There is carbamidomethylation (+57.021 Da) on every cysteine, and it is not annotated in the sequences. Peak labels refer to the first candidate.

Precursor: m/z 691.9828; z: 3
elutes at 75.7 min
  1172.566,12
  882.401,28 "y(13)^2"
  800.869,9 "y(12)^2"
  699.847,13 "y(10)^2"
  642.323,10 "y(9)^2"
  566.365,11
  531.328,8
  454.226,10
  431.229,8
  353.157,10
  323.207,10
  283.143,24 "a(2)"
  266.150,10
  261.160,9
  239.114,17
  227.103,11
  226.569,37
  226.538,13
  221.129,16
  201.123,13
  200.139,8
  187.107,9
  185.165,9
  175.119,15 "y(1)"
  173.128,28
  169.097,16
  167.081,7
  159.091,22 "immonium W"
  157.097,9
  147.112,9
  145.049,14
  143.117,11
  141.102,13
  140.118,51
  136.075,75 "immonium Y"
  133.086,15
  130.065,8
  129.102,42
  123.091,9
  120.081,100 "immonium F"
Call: FYYSDDFLVEDRYWR
Estimated confidence: highly likely, 90%
Elemental formula: C99H128N22O28
Calculated mass: 2072.9268 Da
Precursor error: -0.1 ppm
Matched intensity: 40%
Backbone bonds with an ion: 5 of 14
Observed mass: 2072.927 Da
Order taken from the database: F1-Y2, S4-D5, F7-W14

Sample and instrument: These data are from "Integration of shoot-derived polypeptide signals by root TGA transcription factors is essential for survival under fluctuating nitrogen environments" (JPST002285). Derived from Arabidopsis thaliana. The study asks how root TGA1 and TGA4 transcription factors integrate shoot-derived nitrogen deficiency signals (CEPD1, CEPD2, CEPDL2) and sufficiency signals (GrxS1-S8) to regulate high-affinity nitrate uptake in Arabidopsis. Digestion: trypsin. The mass spectrometer used was Orbitrap Exploris 480, with HCD as the fragmentation method.